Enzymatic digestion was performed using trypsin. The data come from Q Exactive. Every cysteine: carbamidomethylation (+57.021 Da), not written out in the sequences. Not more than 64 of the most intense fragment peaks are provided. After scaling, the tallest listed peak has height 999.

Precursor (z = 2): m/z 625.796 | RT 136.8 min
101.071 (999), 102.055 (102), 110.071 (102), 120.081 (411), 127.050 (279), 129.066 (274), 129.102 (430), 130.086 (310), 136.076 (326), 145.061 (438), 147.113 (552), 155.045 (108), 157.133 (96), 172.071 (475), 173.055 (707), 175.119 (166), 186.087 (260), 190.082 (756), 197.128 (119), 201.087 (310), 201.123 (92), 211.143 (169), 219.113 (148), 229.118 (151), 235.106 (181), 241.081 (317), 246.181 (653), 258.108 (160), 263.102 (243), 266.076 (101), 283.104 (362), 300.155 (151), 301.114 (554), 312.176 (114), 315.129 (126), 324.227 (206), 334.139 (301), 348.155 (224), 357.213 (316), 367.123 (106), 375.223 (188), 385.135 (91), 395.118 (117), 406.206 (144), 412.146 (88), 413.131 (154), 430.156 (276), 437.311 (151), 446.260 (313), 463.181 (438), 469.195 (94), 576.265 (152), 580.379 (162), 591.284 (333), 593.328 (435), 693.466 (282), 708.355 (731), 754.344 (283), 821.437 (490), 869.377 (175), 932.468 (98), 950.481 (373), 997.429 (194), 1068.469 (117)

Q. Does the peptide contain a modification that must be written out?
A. Modifications to report: none.

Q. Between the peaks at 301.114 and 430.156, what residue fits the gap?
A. Taking the difference yields 129.042, in agreement with glutamate (E), residue mass 129.043.

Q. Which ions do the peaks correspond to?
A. y1 +K = 147.11; y2 +V = 246.18; y3 +E = 375.22; y4 +A = 446.26; y5 +F = 593.33; y6 +D = 708.36; y7 +I = 821.44; y8 +E = 950.48; b2 +DG = 173.06; b3 +Q = 301.11; b4 +E = 430.16; y1-H2O = 129.10; y1-NH3 = 130.09; y3-H2O = 357.21; y8-H2O = 932.47; b2-H2O = 155.05; b3-H2O = 283.10; b4-H2O = 412.15; b4-NH3 = 413.13; a2 = 145.06; internal GQ = 186.09; internal AE = 201.09; internal ID-CO = 201.12; internal FA = 219.11; internal ID = 229.12; internal DF-CO = 235.11; internal QE = 258.11; internal DF = 263.10; internal AEV = 300.16; internal GQE = 315.13; internal DFA = 334.14; internal FAE = 348.16; internal DFAE = 463.18; Imm-Q = 101.07; Imm-E = 102.06; Imm-F = 120.08

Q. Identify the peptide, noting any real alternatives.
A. DGQEIDFAEVK
Conf.: 0.99
Competing matches: nothing close
Probable second peptide in the scan: KQPLIIIAGADYGQGSSR [z=3] - y1 = 175.12; y4 = 406.21; b5 = 580.38; y6 = 591.28; b6 = 693.47; y7 = 754.34; y8 = 869.38; y10 = 997.43; y11 = 1068.47